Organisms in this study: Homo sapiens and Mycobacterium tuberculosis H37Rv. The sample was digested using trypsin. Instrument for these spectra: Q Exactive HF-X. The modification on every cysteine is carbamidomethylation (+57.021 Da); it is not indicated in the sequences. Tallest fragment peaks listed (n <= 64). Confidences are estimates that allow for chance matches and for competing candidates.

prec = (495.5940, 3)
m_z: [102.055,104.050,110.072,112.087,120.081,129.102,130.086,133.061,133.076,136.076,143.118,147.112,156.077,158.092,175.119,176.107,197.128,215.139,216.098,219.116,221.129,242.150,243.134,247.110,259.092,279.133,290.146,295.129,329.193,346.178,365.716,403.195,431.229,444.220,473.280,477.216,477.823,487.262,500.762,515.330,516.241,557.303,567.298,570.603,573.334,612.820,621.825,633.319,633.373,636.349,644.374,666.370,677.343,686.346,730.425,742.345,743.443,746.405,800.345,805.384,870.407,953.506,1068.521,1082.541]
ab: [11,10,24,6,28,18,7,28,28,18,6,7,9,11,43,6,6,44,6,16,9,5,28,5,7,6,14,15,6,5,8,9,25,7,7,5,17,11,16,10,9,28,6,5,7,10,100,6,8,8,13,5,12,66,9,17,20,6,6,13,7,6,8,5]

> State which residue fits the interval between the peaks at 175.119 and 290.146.
The step is 115.027; aspartate (D) has residue mass 115.027 and matches it.

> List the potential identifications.
1) LEEILQSRPEDR: 99%

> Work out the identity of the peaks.
175.119 y1 +R, 290.146 y2 +D, 516.241 y4 +PE, 444.220 y7^2+ +QSR, 500.762 y8^2+ +L, 557.303 y9^2+ +I, 621.825 y10^2+ +E, 686.346 y11^2+ +E, 243.134 b2 +LE, 158.092 y1-NH3, 742.345 y6-NH3, 870.407 y7-NH3, 612.820 y10-H2O^2+, 677.343 y11-H2O^2+, 215.139 a2, 216.098 int QS, 242.150 int LQ, 259.092 int EE, 102.055 immonium E, 112.087 immonium R-NH3